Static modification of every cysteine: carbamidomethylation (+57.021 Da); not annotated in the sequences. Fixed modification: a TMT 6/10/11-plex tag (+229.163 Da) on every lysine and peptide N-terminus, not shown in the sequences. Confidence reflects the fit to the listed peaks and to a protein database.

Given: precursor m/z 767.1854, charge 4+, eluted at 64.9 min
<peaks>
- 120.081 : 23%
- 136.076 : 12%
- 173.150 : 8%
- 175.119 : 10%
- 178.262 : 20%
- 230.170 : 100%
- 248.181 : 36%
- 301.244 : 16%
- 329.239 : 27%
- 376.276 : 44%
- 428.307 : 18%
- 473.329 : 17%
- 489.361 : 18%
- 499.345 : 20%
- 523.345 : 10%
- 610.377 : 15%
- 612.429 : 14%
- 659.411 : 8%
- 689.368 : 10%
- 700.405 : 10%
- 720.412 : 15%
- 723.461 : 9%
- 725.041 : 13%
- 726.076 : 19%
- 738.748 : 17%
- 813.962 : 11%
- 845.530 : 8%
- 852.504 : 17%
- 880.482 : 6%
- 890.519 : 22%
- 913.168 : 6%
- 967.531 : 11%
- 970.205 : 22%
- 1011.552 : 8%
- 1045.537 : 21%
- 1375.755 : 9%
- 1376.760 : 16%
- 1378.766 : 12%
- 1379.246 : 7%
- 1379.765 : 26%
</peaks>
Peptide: VVAIYDYTKDKDDELSFK - confident
Mods: only the fixed ones
Chemical formula: C130[13C]16H229N25[15N]4O41
Theoretical neutral mass: 3064.7144 Da
Explained intensity: 61%
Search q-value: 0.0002
Stretches of unproven order: Y5-D6, Y7-D10, K11-D12
Peak annotations: 230.17 whole tag, 376.28 y1+, 329.24 b1+, 120.08 Imm-F, 890.52 b6+, 499.35 b3+, 726.08 y12+++, 428.31 b2+, 738.75 b13+++, 852.50 y5+, 301.24 a1+, 610.38 y3+, 720.41 y8++, 612.43 b4+, 136.08 Imm-Y, 967.53 y6+, 813.96 b10++, 523.35 y2+, 700.41 b12+++, 723.46 y4+, 913.17 y17+++

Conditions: The sample is from Cricetulus griseus. Cleaved with trypsin. MS2 spectra: HCD, acquired on Orbitrap Fusion Lumos.